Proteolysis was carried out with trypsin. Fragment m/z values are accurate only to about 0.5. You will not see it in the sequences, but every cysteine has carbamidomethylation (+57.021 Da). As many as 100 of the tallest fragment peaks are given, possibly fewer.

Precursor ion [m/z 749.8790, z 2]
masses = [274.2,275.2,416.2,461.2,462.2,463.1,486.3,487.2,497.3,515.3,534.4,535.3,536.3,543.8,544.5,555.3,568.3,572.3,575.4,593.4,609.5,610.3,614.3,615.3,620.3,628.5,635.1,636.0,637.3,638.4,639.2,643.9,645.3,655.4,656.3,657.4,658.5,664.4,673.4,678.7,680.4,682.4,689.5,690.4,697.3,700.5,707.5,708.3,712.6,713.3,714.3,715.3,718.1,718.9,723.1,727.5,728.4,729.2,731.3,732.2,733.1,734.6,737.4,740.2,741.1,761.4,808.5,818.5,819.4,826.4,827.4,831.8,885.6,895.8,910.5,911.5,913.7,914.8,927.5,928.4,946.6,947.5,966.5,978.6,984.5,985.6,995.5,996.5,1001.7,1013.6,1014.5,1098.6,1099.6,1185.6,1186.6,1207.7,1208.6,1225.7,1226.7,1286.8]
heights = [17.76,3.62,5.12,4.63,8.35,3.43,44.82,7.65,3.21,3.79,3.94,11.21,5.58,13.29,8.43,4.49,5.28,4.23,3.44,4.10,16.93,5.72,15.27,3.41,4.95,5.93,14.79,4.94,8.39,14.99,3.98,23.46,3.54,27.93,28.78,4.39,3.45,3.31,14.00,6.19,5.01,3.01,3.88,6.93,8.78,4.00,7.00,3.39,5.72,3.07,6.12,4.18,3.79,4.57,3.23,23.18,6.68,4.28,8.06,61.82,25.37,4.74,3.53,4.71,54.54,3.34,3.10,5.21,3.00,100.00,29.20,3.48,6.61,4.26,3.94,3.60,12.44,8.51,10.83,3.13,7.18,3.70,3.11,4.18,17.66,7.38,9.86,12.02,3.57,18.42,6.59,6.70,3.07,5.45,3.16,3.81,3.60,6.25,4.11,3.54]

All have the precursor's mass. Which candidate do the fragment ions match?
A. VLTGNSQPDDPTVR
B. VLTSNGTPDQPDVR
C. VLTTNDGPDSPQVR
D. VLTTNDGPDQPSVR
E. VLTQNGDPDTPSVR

Candidate B, VLTSNGTPDQPDVR. How many b and y ions does each candidate match? 10 for A, 19 for B, 8 for C, 8 for D and 8 for E.

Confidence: high
Fragment matches:
y_7: 826.4
p-H2O 2+: 741.1
y_4: 486.3
y_7 13C: 827.4
b_7-NH3: 656.3
b_7-H2O: 655.4
y_12 2+: 643.9
b_10: 1013.6
y_2: 274.2
y_9: 984.5
y_5: 614.3
y_12-H2O 2+: 635.1
b_7: 673.4
b_10-NH3: 996.5
y_8: 927.5
b_10-H2O: 995.5
y_10: 1098.6
b_9: 885.6
b_10 13C: 1014.5
b_12: 1225.7
y_11: 1185.6
b_6-NH3: 555.3
b_7-NH3 13C: 657.4
b_6: 572.3
b_12 13C: 1226.7
y_8-NH3: 910.5
b_12-H2O: 1207.7
b_5: 515.3
y_5 13C: 615.3
b_5-H2O: 497.3
y_11 13C: 1186.6
y_8 13C: 928.4
y_9-H2O: 966.5
y_7-H2O: 808.5
y_10 13C: 1099.6